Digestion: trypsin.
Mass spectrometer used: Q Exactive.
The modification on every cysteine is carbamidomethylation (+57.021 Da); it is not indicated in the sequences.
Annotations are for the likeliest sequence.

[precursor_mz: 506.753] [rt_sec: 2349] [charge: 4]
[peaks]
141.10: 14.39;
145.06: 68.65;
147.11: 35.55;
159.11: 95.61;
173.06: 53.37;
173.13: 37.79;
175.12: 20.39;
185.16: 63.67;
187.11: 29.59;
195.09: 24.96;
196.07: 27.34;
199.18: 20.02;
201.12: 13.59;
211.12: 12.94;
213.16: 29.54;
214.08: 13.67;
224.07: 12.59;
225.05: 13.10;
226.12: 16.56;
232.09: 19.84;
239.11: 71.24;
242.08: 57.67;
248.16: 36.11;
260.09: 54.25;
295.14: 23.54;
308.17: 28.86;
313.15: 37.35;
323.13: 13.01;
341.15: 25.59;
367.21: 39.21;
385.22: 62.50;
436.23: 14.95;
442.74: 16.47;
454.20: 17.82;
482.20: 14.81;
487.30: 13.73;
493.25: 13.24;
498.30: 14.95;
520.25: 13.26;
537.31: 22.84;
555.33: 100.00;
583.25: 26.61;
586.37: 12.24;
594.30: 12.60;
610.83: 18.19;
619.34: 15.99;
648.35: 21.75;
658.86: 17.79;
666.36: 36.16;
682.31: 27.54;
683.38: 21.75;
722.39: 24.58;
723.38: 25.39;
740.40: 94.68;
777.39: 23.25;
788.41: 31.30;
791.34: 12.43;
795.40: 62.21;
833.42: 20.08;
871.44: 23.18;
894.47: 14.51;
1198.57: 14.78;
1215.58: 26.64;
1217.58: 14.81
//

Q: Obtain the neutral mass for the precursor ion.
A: Computed: 2022.983 Da. Method: (m/z − 1.00728) × 4.

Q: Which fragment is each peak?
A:
147.11,y1
248.16,y2
385.22,y3
498.30,y4
555.33,y5
683.38,y6
740.40,y7
871.44,y8
436.23,y8++
1215.58,y12
833.42,y16++
173.06,b2
260.09,b3
367.21,y3-H2O
537.31,y5-H2O
666.36,y6-NH3
722.39,y7-H2O
723.38,y7-NH3
242.08,b3-H2O
341.15,b4-H2O
145.06,a2
232.09,a3
159.11,internal SV-CO
173.13,internal VT-CO
185.16,internal VL-CO
187.11,internal SV
195.09,internal HG
201.12,internal VT
211.12,internal TH-CO
213.16,internal VL
239.11,internal TH
308.17,internal GIH

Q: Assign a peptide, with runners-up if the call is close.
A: DGSVLVTHGGTEMGQGIHTK 0.99

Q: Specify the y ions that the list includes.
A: y1, y2, y3, y4, y5, y6, y7, y8, y12 and y16.

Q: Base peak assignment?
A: The peak at m/z 555.33 is the ion y5, which here means the last 5 residues (GIHTK), charge 1+.

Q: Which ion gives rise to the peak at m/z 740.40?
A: The peak at m/z 740.40 is y7: the last 7 residues (GQGIHTK), charge 1+.

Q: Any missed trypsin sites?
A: Count: 0.